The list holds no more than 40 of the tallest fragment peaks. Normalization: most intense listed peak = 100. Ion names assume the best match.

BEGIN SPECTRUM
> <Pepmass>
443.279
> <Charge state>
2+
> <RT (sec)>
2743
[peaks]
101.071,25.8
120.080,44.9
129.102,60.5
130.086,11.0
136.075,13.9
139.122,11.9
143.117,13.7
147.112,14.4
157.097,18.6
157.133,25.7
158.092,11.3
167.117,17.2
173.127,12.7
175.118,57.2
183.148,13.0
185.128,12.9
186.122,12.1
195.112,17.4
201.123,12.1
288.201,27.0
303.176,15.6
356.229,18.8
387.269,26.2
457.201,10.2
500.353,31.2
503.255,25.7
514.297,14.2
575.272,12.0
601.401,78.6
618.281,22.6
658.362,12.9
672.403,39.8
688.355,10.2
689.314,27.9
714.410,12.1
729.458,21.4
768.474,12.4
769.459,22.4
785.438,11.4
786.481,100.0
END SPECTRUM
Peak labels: 786.481 -> y7; 601.401 -> y5; 129.102 -> a2; 175.118 -> y1; 500.353 -> y4; 288.201 -> y2; 387.269 -> y3; 101.071 -> immonium Q; 769.459 -> y7-NH3; 729.458 -> y6; 356.229 -> y6-H2O 2+; 157.097 -> b2; 768.474 -> y7-H2O; 158.092 -> y1-NH3
Suggested sequence: VGQTLVLR
Chance of being right: 99%
Molecular formula: C39H72N12O11 | Bond coverage: 7 of 7 | Protein match: Chromosome partition protein MukB (mukB, Q9KRC8) | Location: 285-292 | Taxon: Vibrio cholerae | Neutral mass: 884.543 Da

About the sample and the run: Material from Vibrio cholerae O1 biovar El Tor str. N16961 was analysed. The sample: material: cell lysate immunoprecipitate; genotype: wild type with SPA-tagged vcdP over-expression plasmid; treatment: anti-FLAG pull-down; medium: LB; time: mid-log phase. Cleavage enzyme: trypsin. Instrument: Q Exactive Plus (fragmentation by HCD).